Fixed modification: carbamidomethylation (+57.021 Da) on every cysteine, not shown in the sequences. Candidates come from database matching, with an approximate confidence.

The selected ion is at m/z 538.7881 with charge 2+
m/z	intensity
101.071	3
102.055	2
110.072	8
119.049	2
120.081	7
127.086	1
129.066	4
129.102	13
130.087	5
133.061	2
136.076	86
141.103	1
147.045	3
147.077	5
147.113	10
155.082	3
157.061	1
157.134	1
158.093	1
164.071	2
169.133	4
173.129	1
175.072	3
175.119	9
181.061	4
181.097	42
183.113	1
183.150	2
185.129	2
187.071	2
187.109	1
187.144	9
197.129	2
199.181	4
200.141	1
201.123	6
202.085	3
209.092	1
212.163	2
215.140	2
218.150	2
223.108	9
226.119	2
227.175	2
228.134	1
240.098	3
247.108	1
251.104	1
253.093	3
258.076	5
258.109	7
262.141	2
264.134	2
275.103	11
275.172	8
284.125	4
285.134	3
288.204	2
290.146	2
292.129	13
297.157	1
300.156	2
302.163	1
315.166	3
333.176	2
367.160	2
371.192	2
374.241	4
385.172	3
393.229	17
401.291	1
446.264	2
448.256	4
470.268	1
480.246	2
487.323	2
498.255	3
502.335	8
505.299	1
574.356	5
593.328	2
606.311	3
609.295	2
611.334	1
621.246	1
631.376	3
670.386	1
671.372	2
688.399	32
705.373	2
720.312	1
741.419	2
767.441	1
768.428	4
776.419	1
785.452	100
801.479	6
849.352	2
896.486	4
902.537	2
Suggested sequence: YQPGETIIR
Match confidence: 0.99
Close rivals: nothing close
Modifications: none | Chemical formula: C48H77N13O15 | Calculated mass: 1075.5662 Da | Mass error: -4.2 ppm | Explained intensity: 58% | Bonds covered: 7 of 8 | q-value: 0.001 | Source protein: cAMP-dependent protein kinase regulatory subunit (BCY1, P07278) | Position in protein: 323-331 | Protein's organism: Saccharomyces cerevisiae | Termini: one end was not made by the enzyme
Fragment assignments:
y7: 785.452
immonium Y: 136.076
y6: 688.399
y7++: 393.229
b2: 292.129
b2-NH3: 275.103
y1: 175.119
int(TI-CO): 187.144
y4: 502.335
y8-NH3: 896.486
int(II-CO): 199.181
y7-NH3: 768.428
int(PGE): 284.125
y8-H2O++: 448.256
int(PG): 155.082
int(PGET): 385.172
y5: 631.376
int(PGETI): 498.255
immonium Q: 101.071
int(TI-H2O): 197.129
immonium E: 102.055
y6-NH3: 671.372
int(QP): 226.119
int(TI): 215.140
a2: 264.134
int(II): 227.175
int(GE): 187.071
y2: 288.204
y6-H2O: 670.386
y7-H2O: 767.441
y1-NH3: 158.093
int(PG-CO): 127.086
y3: 401.291

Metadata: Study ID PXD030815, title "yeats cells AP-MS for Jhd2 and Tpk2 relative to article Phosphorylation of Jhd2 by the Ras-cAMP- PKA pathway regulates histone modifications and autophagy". The sample analysed here came from Saccharomyces cerevisiae. Recorded for this sample: material: affinity-purified protein complexes from cell lysate; medium: YPD rich medium; time: grown to OD600 1.0; extract: anti-FLAG or IgG bead affinity purification, on-bead trypsin digest. Digestion of the proteins employed trypsin. The measurements used Q Exactive HF as the mass spectrometer and HCD for fragmentation.